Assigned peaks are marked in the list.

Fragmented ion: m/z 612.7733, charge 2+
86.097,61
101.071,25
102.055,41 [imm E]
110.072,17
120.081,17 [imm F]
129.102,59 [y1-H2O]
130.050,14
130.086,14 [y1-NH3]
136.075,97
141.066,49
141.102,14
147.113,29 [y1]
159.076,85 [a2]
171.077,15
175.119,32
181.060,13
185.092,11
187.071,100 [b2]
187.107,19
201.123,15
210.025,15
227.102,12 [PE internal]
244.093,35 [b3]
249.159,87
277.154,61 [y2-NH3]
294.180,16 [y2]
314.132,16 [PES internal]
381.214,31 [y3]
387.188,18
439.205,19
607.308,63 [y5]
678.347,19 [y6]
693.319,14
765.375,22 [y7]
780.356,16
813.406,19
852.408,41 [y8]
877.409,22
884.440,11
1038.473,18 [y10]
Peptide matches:
* GEGESSAPESFK: 99%
Modified residues: none
Formula: C51H77N13O22
Precursor error: +1.2 ppm
Backbone bonds with an ion: 9 of 11
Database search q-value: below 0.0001
Protein: Neural cell adhesion molecule 1a isoform X1 (ncam1a, A0AB32TEP5)
Precursor neutral mass: 1223.532 Da
Stretches of unproven order: G1-E2, P8-E9

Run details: Biological source: Danio rerio. Peptides were produced with trypsin as the protease. Measured on Q Exactive.